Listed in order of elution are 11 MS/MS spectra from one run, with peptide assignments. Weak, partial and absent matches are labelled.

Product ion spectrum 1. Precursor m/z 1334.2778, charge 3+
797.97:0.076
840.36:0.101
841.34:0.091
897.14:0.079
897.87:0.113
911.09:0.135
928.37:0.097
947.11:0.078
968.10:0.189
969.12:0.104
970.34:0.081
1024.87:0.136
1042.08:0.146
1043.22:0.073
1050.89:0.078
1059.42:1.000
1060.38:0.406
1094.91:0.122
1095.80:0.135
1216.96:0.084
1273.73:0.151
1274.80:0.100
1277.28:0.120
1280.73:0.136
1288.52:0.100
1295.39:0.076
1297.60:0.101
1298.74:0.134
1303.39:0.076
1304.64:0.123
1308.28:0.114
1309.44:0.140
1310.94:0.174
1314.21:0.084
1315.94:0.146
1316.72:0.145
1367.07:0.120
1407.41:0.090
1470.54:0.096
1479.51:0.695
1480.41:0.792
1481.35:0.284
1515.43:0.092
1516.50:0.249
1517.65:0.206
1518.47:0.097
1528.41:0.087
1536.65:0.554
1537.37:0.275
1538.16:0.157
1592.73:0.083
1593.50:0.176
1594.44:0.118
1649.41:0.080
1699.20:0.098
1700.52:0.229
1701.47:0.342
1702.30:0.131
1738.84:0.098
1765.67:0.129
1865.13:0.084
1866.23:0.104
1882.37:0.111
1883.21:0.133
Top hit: QAEAAESQLNPQADDENAPQVNSSVETETNKDLEEAK with an M+1 precursor [good, 85%]; alternatively something else [speculative, 15%]
Modifications: none; Observed mass: 3999.812 Da (M+1 peak); Residues the ladder does not order: Q1-A5, E6-Q8, P11-Q12, A13-D15, E16-A18, P19-Q20, V21-S23, S24-V25, E26-K37
Peak annotations:
1592.73,y14
947.11,y17^2+ +VNS
1059.42,y19^2+ +PQ
1216.96,y22^2+ +ENA
1367.07,y25^2+ +ADD
1479.51,y27^2+ +PQ
1536.65,y28^2+ +N
1593.50,y29^2+ +L
1765.67,y32^2+ +ESQ
928.37,b9
1297.60,b25^2+
1094.91,y20^2+ or b21-H2O^2+

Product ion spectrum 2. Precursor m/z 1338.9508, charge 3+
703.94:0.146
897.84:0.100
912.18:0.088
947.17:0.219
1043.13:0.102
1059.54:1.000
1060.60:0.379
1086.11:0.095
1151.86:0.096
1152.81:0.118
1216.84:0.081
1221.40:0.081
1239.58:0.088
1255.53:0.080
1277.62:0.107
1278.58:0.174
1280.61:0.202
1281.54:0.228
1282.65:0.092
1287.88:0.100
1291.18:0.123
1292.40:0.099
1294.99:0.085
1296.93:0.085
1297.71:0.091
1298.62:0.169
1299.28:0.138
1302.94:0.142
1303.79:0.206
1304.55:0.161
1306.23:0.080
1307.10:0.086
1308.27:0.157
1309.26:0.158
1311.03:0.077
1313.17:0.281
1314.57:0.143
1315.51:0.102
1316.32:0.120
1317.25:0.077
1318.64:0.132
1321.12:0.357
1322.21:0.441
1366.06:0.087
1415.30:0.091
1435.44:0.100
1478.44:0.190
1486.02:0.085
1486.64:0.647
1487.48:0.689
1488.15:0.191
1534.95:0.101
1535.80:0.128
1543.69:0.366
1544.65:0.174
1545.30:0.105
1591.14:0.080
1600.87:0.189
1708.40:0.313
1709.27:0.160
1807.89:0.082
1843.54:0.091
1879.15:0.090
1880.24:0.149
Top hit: QAEAAESQLNPQADEENAPQVNSSVETETNKDLEEAK with an M+1 precursor [good, 85%]; alternatively something else [speculative, 15%]
Modifications: none; Observed mass: 4013.831 Da (M+1 peak); Residues the ladder does not order: Q1-E3, A4-L9, P11-D14, E16-A18, P19-Q20, V21-S24, T27-K37
Peak annotations:
1277.62,y11
703.94,y12^2+ +E
947.17,y17^2+
1059.54,y19^2+ +PQ
1216.84,y22^2+ +ENA
1281.54,y23^2+ +E
1486.64,y27^2+
1543.69,y28^2+ +N
1843.54,y34^2+
1255.53,b24^2+
1591.14,y29-H2O^2+
1239.58,a12
1534.95,b29^2+ or y28-H2O^2+
1807.89,y33^2+ or b17-H2O

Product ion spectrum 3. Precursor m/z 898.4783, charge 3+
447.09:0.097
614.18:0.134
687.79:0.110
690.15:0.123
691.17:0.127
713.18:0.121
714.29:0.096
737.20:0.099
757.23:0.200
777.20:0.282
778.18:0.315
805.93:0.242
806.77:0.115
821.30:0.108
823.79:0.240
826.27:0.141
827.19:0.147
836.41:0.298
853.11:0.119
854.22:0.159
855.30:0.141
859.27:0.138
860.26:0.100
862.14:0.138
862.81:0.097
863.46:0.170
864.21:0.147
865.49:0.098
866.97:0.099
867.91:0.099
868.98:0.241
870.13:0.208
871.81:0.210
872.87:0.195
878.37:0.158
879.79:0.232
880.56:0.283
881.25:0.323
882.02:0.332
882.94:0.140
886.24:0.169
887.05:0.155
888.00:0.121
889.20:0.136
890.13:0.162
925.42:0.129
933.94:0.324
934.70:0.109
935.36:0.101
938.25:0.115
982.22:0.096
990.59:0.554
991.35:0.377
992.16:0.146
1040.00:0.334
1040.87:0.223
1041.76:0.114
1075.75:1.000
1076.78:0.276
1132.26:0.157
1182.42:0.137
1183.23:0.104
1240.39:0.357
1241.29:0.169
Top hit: NVDTIAVIQQGQVVETGTHEELIAK with an M+1 precursor [good, 90%]
Modifications: none; Observed mass: 2692.413 Da (M+1 peak); Residues the ladder does not order: N1-V2, D3-T4, G11-K25
Peak annotations:
805.93,y15^2+
933.94,y17^2+ +QQ
990.59,y18^2+ +I
1040.00,y19^2+ +V
1075.75,y20^2+ +A
1132.26,y21^2+ +I
1240.39,y23^2+ +DT
713.18,b7 or y13^2+

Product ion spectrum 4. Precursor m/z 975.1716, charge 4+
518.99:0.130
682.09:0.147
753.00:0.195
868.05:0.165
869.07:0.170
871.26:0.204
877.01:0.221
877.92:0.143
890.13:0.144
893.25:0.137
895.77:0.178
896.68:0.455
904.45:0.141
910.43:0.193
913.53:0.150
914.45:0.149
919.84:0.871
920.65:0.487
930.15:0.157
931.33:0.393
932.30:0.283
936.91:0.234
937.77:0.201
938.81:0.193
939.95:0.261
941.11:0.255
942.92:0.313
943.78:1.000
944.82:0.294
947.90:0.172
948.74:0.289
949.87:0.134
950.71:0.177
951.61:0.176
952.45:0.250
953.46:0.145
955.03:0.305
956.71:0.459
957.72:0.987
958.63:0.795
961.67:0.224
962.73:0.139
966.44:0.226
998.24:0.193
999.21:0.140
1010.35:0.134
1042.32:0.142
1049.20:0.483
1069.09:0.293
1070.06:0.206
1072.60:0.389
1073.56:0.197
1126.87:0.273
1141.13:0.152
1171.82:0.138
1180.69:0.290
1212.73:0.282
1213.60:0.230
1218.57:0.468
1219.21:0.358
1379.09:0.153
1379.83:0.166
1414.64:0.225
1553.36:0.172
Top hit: EIAAFFAHVSHETGSFC[Carbamidomethyl]HIEENDGAASNDAYC[Carbamidomethyl]DPK with an M+1 precursor [good, 85%]; alternatively something else [speculative, 15%]
Modifications: carbamidomethylation on C17 and carbamidomethylation on C32; Observed mass: 3896.657 Da (M+1 peak); Residues the ladder does not order: E1-I2, F5-H11, E12-A25, S27-D29, Y31-D33, P34-K35
Peak annotations:
682.09,y5
896.68,y24^3+
1171.82,y31^3+
1219.21,y33^3+ +AA
1379.09,b25^2+
919.84,b25^3+
1414.64,b26^2+ +A
943.78,b26^3+
1049.20,b29^3+ +SND
1072.60,b30^3+ +A
1218.57,b33^3+ +YC[Carbamidomethyl]D

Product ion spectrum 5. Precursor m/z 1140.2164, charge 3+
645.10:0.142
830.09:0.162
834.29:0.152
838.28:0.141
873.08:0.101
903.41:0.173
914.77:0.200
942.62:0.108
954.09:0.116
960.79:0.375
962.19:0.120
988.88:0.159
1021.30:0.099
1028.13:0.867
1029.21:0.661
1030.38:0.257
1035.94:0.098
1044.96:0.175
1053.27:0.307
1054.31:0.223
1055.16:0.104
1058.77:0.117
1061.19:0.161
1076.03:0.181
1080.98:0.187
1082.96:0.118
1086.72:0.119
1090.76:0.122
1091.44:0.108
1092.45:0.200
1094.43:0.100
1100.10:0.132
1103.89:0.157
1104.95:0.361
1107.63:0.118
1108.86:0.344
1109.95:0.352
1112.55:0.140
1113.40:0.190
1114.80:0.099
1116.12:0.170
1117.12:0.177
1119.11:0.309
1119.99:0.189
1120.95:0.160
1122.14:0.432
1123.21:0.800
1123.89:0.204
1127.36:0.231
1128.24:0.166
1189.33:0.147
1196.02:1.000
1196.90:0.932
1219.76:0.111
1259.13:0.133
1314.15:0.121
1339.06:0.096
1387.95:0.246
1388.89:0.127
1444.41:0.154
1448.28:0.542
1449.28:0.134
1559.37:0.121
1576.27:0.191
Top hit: WVTEQPPKPSC[Carbamidomethyl]HEVMIGEWVPTNADINAGR [fair, 80%]; alternatively something else [speculative, 20%]
Observed mass: 3417.627 Da
Peak annotations:
645.10,y6
830.09,y8 +NA
1028.13,y10 +PT
1127.36,y11 +V
1576.27,b13
960.79,b16^2+ +VMI
988.88,b17^2+ +G
1053.27,b18^2+ +E
1196.02,b20^2+ +WV
1559.37,b13-NH3
838.28,b14^2+ or b7
1387.95,y25^2+ or b24^2+
1029.21,y10 M+1
1128.24,y11 M+1

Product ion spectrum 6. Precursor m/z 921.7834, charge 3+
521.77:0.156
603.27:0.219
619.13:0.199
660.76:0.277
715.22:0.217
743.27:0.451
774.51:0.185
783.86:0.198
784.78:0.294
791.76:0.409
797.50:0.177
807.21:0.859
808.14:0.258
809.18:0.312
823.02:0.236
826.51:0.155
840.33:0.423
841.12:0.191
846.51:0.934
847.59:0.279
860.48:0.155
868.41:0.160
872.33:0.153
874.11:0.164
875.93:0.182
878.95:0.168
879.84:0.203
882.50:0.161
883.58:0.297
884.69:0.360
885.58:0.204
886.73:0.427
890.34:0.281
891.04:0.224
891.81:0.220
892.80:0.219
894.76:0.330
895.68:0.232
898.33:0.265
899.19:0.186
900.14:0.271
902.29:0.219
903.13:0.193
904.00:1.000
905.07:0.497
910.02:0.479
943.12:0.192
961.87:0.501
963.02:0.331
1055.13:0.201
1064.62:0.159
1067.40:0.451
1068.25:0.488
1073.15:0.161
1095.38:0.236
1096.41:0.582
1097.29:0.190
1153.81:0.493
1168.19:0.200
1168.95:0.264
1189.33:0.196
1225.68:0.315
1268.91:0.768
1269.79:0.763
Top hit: LISDGSGPNPGWYVN[Deamidated]YVEVTTTGAHK [good, 90%]
Modifications: deamidation on N15; Precursor error: +3.5 ppm; Observed mass: 2762.328 Da; Residues the ladder does not order: G5-S6, P8-N9, P10-W12, Y13-V19, T20-K26
Peak annotations:
715.22,y7
791.76,y14^2+
961.87,y17^2+ +PGW
1067.40,y19^2+ +PN
1096.41,y20^2+ +G
1168.19,y22^2+ +GS
1225.68,y23^2+ +D
1268.91,y24^2+ +S
846.51,y24^3+

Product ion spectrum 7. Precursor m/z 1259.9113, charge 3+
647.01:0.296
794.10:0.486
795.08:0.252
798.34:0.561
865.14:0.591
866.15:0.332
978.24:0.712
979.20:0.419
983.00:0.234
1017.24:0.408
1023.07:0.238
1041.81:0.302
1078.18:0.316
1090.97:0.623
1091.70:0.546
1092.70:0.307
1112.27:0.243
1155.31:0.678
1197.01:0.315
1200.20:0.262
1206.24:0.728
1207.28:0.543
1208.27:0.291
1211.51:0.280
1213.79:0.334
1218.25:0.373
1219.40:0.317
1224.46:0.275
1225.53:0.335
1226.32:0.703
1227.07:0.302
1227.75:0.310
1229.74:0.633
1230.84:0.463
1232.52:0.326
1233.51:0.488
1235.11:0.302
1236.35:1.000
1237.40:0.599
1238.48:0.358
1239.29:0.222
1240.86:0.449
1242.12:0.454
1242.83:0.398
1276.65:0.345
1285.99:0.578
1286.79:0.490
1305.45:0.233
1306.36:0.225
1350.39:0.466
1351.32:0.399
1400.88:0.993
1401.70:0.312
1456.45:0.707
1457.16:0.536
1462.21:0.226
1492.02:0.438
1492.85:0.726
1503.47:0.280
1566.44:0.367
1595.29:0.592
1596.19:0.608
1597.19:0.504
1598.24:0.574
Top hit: LC[Carbamidomethyl]HM[Oxidation]TLSHDNTGPDPSWDVEYVEVIAFTDNAVK with an M+1 precursor [tentative, 50%]; alternatively LC[Carbamidomethyl]HM[Oxidation]TLSHDN[Deamidated]TGPDPSWDVEYVEVIAFTDNAVK [speculative, 25%]; alternatively something else [speculative, 25%]
The 1 Da shift has two readings: isotope or deamidation.
Observed mass: 3776.712 Da (M+1 peak)
Peak annotations for the leading candidate:
647.01,y6
794.10,y7 +F
865.14,y8 +A
978.24,y9 +I
1206.24,y11 +EV
1305.45,y12 +V
1091.70,y19^2+
1226.32,y22^2+ +GPD
1276.65,y23^2+ +T
1503.47,y27^2+
1595.29,b14
798.34,b14^2+
983.00,b17^2+ +PSW
1236.35,b21^2+
1285.99,b22^2+ +V
1350.39,b23^2+ +E
1456.45,b25^2+ +VI
1492.02,b26^2+ +A
1462.21,b13-H2O
795.08,y7 M+1
866.15,y8 M+1
979.20,y9 M+1
1207.28,y11 M+1
1306.36,y12 M+1
1596.19,b14 M+1

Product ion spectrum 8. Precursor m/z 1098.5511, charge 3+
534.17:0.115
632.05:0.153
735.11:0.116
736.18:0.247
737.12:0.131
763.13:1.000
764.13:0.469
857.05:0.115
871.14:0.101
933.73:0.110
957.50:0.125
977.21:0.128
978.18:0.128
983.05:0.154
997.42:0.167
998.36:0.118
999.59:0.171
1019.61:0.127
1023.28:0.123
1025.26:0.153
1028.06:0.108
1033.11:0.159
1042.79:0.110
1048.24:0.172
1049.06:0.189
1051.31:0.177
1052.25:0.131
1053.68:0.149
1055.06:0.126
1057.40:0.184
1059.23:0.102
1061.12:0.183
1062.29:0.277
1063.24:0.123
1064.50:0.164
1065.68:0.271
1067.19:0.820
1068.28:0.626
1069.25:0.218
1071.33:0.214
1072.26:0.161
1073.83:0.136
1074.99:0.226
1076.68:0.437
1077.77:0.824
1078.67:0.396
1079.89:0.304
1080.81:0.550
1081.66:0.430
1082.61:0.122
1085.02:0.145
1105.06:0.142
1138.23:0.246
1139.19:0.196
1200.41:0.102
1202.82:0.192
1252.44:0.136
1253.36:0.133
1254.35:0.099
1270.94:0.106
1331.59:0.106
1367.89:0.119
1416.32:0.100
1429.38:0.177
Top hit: TSLQSLGSNPAAATQWVQTNVAPYASNVNFR with an M+1 precursor [tentative, 55%]; alternatively PPPPRHAAAATAPQRHAAAAVATPPPPC[Carbamidomethyl]AQC[Carbamidomethyl]R [speculative, 5%]; alternatively something else [tentative, 40%]
The fragments do not clearly separate these candidates.
Observed mass: 3292.631 Da (M+1 peak)
Peak annotations for the leading candidate:
736.18,y6
1067.19,y9 +PYA
534.17,y9^2+
1138.23,y10 +A
997.42,y17^2+
1048.24,y18^2+ +T
1202.82,y22^2+
857.05,b17^2+
1077.77,b21^2+
632.05,y5-NH3
871.14,b9-NH3
737.12,y6 M+1
1068.28,y9 M+1
1139.19,y10 M+1

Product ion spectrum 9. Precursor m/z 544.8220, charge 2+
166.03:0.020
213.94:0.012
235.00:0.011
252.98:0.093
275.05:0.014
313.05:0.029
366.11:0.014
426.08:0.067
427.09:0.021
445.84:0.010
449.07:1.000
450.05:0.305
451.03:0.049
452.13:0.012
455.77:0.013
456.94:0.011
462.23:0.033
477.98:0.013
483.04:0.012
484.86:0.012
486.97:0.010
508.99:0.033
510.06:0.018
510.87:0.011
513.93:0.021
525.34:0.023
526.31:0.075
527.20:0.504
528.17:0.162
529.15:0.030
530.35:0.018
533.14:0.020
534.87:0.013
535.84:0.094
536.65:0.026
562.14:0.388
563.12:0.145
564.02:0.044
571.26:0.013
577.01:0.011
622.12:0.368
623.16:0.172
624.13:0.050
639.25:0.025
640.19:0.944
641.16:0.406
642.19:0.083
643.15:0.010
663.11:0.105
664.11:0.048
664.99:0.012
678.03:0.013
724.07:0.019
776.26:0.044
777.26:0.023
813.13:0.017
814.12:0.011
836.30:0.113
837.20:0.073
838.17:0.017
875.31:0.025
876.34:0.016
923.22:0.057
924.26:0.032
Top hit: NVVLTIPVSF [firm, 99%]
Modifications: none; Precursor error: +1.6 ppm; Observed mass: 1087.629 Da; Residues the ladder does not order: N1-V2, P7-V8, S9-F10
Peak annotations:
252.98,y2 +SF
449.07,y4 +PV
562.14,y5 +I
663.11,y6 +T
776.26,y7 +L
875.31,y8 +V
313.05,b3 +NVV
426.08,b4 +L
527.20,b5 +T
640.19,b6 +I
836.30,b8 +PV
622.12,b6-H2O
535.84,precursor-H2O^2+
427.09,b4 M+1
450.05,y4 M+1
528.17,b5 M+1
563.12,y5 M+1
641.16,b6 M+1
664.11,y6 M+1
777.26,y7 M+1
837.20,b8 M+1
876.34,y8 M+1

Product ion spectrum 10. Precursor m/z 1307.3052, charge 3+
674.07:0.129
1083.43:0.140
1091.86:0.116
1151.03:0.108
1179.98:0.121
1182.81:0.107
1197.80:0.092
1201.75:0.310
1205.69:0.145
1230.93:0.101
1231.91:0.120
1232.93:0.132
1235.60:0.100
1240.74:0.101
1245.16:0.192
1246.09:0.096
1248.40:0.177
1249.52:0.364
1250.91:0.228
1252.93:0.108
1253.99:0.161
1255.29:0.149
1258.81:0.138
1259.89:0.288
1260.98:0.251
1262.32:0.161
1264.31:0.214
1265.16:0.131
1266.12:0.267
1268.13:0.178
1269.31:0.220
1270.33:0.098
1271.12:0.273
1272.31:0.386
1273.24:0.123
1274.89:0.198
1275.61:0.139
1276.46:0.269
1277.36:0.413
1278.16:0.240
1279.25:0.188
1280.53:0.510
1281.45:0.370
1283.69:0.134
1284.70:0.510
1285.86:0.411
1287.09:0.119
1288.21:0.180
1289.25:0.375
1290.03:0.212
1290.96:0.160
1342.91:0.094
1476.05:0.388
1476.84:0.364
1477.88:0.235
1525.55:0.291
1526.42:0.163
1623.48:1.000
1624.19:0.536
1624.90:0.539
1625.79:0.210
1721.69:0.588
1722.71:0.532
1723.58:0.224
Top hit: LADLVEEHAEELAALDAMDAGKLYVMGKSM[Oxidation]DIPAGAR with an M+3 precursor [speculative, 20%]; alternatively LADLVEEHAEELAALDAMDAGKLYVM[Oxidation]GKSMDIPAGAR with an M+3 precursor [speculative, 10%]; alternatively something else [fair, 70%]
Same sequence; the site is what is uncertain.
Observed mass: 3918.894 Da (M+3 peak)
Peak annotations for the leading candidate:
1249.52,y12
1624.90,y15 +LYV
1284.70,y25^2+
1245.16,y35^3+
1083.43,b21^2+
1625.79,y15 M+1

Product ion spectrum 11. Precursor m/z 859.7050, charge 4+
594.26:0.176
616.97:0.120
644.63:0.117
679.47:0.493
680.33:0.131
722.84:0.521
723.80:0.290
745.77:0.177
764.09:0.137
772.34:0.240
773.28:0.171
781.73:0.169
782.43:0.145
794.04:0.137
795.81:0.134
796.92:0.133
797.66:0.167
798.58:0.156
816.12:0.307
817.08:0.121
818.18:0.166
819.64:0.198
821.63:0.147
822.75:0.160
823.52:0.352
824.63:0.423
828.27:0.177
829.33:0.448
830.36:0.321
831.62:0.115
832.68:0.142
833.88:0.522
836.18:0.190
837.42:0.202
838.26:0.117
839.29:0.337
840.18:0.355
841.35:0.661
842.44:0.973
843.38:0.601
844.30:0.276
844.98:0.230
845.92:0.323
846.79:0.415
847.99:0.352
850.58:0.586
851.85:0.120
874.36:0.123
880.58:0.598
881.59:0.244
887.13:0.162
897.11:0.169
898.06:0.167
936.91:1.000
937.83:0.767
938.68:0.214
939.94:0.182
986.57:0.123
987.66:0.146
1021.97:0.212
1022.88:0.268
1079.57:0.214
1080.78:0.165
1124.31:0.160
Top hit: DPEQM[Oxidation]QAATGTMDGIIDTVSAVHPLVPLTGLLK with an M+1 precursor [fair, 65%]; alternatively DPEQMQAATGTM[Oxidation]DGIIDTVSAVHPLVPLTGLLK with an M+1 precursor [speculative, 20%]
Same sequence; the site is what is uncertain.
Observed mass: 3434.791 Da (M+1 peak)
Peak annotations for the leading candidate:
880.58,y17^2+
936.91,y18^2+ +I
1079.57,y21^2+ +DGI

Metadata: Peptides were produced with trypsin as the protease. The fragments were produced by CID. Fragment masses are of low resolution, good to about 0.5 m/z.